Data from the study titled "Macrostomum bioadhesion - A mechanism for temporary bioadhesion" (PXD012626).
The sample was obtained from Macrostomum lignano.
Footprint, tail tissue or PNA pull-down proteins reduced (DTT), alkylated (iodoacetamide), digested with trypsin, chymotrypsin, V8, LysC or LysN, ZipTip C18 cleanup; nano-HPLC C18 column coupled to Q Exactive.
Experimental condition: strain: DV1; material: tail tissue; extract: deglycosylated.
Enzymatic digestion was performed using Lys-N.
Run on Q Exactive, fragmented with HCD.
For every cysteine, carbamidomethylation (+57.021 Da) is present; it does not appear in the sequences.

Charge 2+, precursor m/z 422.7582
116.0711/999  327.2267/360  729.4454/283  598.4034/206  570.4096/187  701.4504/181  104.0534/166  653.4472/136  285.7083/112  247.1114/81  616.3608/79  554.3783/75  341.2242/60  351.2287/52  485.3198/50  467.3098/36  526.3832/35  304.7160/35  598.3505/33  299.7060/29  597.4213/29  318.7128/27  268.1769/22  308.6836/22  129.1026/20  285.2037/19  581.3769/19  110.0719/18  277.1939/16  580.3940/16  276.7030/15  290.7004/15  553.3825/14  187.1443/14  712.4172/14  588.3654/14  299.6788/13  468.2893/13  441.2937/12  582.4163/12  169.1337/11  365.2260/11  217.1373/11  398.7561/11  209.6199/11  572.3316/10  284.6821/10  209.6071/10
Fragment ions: 116.0711 = y1 +P | 247.1114 = y2 +M | 285.2037 = b2 +KR | 485.3198 = b4 +VT | 598.4034 = b5 +I | 299.7060 = b5++ | 729.4454 = b6 +M | 365.2260 = b6++ | 268.1769 = b2-NH3 | 467.3098 = b4-H2O | 468.2893 = b4-NH3 | 580.3940 = b5-H2O | 581.3769 = b5-NH3 | 290.7004 = b5-H2O++ | 712.4172 = b6-NH3 | 570.4096 = a5 | 701.4504 = a6 | 104.0534 = imm(M)
Proposed peptides: {"KRVTIMP": 0.99}
Modifications: none | Formula: C37H69N11O9S | Calculated monoisotopic mass: 843.5000 Da | Share of listed intensity explained: 65% | Bond coverage: 4 of 6 | Residues whose order the peaks leave open: K1-R2, V3-T4